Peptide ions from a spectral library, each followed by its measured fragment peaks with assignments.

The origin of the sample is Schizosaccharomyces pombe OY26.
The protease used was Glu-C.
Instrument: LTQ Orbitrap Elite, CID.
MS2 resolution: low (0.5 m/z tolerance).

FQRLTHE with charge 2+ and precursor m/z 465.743
> 148.0 3
> 156.1 3
> 212.1 6
> 239.2 3
> 249.2 4
> 259.1 3 (b2-NH3)
> 267.2 2 (y2-H2O)
> 276.2 4 (b2)
> 285.2 14 (y2)
> 319.2 3
> 347.4 3
> 348.1 3
> 352.2 9
> 356.5 14
> 361.3 15
> 366.4 3
> 369.3 19
> 370.2 16
> 371.0 3
> 374.2 3
> 375.0 8
> 378.5 100
> 379.5 3
> 382.9 3
> 383.6 34
> 386.2 6 (y3)
> 387.3 2
> 392.4 62 (y6^2 or b6^2)
> 401.3 43
> 401.9 11
> 402.6 4
> 404.0 4
> 419.9 2
> 420.9 3
> 422.0 3
> 425.9 4
> 430.1 4
> 432.3 10 (b3)
> 433.4 6
> 435.0 12
> 436.4 5
> 439.5 11
> 499.4 4 (y4)
> 516.4 5
> 517.4 3
> 527.7 9
> 532.1 34
> 533.2 3
> 545.4 8 (b4)
> 559.4 3
> 560.1 4
> 574.5 4
> 602.4 9
> 618.5 5
> 628.4 10 (b5-H2O)
> 629.7 4
> 638.4 3 (y5-NH3)
> 643.8 2
> 646.5 28 (b5)
> 647.5 10 (b5+i)
> 655.5 9 (y5)
> 656.5 10
> 783.5 9 (y6 or b6)
> 784.5 4
P(correct): 0.99

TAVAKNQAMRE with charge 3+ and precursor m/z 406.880
> 145.0 6 (a2)
> 148.0 2
> 173.0 7 (b2)
> 227.1 1
> 328.0 1
> 349.8 3 (y9^3)
> 351.7 1
> 357.1 2
> 371.1 1
> 375.4 1
> 379.4 1
> 427.8 3
> 435.2 2
> 438.9 3 (y7^2)
> 450.4 1
> 469.6 1
> 471.1 1
> 474.3 24 (y8^2)
> 475.0 3
> 478.5 6
> 502.9 3
> 506.2 1
> 507.4 1
> 515.3 4
> 523.9 100 (y9^2)
> 525.1 1
> 527.0 2
> 536.0 21 (b10^2)
> 551.2 1
> 559.4 7 (y10^2)
> 560.3 3
P(correct): 0.99